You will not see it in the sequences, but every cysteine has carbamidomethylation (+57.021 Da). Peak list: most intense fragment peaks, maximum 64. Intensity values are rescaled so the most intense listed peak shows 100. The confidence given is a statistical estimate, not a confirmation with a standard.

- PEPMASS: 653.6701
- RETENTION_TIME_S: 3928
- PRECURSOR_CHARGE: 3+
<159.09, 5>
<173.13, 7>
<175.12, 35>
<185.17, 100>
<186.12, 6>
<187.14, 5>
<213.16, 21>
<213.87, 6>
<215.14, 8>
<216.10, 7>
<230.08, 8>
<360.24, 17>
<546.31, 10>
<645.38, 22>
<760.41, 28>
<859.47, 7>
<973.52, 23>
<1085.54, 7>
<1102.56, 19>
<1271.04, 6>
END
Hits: {"VITNDGGSIENVDVWGKR": "confident"}
Mods: none
Molecular formula: C84H135N25O29
Calculated mass: 1957.9858 Da
Matched intensity: 95%
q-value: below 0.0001
Order not fixed by the main ion series: V1-I2, T3-I9, G16-K17
Ion assignments: y1 at 175.12 | y3 at 360.24 | y4 at 546.31 | y5 at 645.38 | y6 at 760.41 | y7 at 859.47 | y8 at 973.52 | y9 at 1102.56 | b2 at 213.16 | y9-NH3 at 1085.54 | a2 at 185.17 | int. GK at 186.12 | int. IT-CO at 187.14 | int. IT at 215.14 | int. TN at 216.10 | int. ND at 230.08 | imm. W at 159.09

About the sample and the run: The origin of the sample is Microbacterium sp. LEw-1055. Conditions of this sample: strain: Viu22. Proteolysis was carried out with trypsin. Instrument for these spectra: Q Exactive HF.